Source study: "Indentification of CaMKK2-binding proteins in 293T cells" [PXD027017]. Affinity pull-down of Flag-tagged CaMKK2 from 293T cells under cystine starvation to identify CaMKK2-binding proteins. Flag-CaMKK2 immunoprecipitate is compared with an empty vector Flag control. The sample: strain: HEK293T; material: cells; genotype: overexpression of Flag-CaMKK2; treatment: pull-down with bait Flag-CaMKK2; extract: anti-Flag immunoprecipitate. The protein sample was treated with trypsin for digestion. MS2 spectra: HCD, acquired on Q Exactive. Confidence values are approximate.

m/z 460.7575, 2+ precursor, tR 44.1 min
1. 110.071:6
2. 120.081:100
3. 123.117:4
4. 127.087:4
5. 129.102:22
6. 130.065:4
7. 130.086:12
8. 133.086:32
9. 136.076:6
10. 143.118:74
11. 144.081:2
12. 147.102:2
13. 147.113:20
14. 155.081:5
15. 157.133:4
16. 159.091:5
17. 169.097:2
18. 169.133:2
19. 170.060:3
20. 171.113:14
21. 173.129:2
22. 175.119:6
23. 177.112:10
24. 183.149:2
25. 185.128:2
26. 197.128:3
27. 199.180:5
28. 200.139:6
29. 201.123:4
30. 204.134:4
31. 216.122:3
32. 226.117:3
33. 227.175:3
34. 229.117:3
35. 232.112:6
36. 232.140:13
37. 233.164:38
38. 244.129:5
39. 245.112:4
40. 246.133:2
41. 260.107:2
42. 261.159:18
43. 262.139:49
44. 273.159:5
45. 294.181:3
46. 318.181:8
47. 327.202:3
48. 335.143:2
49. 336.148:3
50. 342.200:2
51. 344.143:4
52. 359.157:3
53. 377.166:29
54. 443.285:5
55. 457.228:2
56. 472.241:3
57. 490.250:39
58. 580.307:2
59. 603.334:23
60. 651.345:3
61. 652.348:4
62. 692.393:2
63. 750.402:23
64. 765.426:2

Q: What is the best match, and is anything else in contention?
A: GLFIIDDK (almost certain)

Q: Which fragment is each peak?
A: {"120.081": "imm F", "129.102": "y1-H2O", "130.086": "y1-NH3", "143.118": "a2", "147.113": "y1", "171.113": "b2", "199.180": "II-CO internal", "201.123": "ID-CO internal", "227.175": "II internal", "229.117": "ID internal", "233.164": "LF-CO internal", "244.129": "y2-H2O", "245.112": "y2-NH3", "261.159": "LF internal", "262.139": "y2", "318.181": "b3", "342.200": "IID internal", "344.143": "IDD internal", "359.157": "y3-H2O", "377.166": "y3", "457.228": "IIDD internal", "472.241": "y4-H2O", "490.250": "y4", "603.334": "y5", "750.402": "y6"}

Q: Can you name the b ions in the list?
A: b2 and b3.

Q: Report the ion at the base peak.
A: The ion imm F gives the peak at m/z 120.081; it corresponds to the immonium ion of phenylalanine.

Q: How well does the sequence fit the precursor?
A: Calculation gives m/z 460.7580, hence an error of -1.1 ppm.

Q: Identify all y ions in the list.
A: y1, y2, y3, y4, y5 and y6.